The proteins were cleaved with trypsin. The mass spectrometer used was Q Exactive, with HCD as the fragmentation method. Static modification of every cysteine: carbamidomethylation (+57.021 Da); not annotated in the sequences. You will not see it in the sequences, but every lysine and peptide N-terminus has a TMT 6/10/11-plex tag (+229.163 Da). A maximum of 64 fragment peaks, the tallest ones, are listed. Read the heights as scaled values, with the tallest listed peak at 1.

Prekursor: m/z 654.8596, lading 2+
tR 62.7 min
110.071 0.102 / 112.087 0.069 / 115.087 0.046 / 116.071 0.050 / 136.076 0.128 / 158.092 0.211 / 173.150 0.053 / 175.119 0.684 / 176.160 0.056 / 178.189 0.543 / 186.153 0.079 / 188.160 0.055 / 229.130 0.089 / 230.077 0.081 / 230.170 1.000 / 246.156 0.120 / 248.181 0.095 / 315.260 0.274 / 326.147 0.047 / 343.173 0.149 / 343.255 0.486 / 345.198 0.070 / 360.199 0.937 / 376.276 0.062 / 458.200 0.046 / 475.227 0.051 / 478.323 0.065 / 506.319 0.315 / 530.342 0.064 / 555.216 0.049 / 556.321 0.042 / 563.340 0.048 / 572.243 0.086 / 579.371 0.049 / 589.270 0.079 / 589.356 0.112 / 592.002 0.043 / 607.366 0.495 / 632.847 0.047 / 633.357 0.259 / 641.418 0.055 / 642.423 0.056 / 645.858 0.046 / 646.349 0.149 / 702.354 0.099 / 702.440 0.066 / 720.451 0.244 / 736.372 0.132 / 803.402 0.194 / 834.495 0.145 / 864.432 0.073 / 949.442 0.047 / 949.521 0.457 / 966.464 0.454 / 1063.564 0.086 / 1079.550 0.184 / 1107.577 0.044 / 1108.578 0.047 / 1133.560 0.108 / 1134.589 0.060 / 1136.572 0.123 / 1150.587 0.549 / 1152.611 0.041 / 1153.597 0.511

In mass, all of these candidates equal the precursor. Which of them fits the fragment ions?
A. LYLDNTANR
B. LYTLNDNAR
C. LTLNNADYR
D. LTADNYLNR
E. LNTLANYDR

Choice B, LYTLNDNAR. Looking at matched b and y ions, we get 8 for A, 15 for B, 4 for C, 4 for D and 4 for E.

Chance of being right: 99%
Identified fragments:
mz,ion
175.119,y1
246.156,y2
360.199,y3
475.227,y4
589.270,y5
702.354,y6
803.402,y7
966.464,y8
343.255,b1
506.319,b2
607.366,b3
720.451,b4
834.495,b5
949.521,b6
1063.564,b7
158.092,y1-NH3
229.130,y2-NH3
343.173,y3-NH3
458.200,y4-NH3
572.243,y5-NH3
949.442,y8-NH3
589.356,b3-H2O
702.440,b4-H2O
315.260,a1
478.323,a2
579.371,a3
645.858,parent-H2O²⁺
646.349,parent-NH3²⁺
230.077,int(ND)
112.087,imm(R-NH3)
136.076,imm(Y)
230.170,intact tag